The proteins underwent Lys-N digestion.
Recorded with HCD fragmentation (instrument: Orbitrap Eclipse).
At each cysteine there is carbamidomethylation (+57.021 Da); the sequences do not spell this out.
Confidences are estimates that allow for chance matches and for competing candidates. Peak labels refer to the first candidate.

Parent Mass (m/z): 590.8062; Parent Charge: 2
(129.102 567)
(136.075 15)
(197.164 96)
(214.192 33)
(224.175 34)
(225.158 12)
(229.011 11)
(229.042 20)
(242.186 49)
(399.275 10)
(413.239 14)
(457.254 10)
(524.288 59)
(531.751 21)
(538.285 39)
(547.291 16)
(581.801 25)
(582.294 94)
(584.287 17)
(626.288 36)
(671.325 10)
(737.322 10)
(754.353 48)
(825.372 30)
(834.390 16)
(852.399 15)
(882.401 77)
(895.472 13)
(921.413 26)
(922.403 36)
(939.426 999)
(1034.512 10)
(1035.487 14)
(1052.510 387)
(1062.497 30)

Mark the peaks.
y9 (939.426); y10 (1052.510); prec-NH3^2 (582.294); y8 (882.401); b2 (242.186); y6 (754.353); b10^2 (538.285); y9-NH3 (922.403); y5 (626.288); b2-H2O (224.175); a2 (214.192); y9-H2O (921.413); prec-H2O^2 (581.801); Y immonium (136.075); y10-NH3 (1035.487); b8^2 (413.239); b9-NH3 (895.472); b2-NH3 (225.158); y6-NH3 (737.322); y10-H2O (1034.512)

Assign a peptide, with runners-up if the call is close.
1. KIGGAQNRSYS (0.99)

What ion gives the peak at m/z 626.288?
Ion y5 is the peak at m/z 626.288: the last 5 residues (NRSYS), charge 1+.

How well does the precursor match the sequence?
-1.5 ppm, based on a calculated m/z of 590.8071.

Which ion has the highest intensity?
m/z 939.426: y9, the last 9 residues (GGAQNRSYS), charge 1+.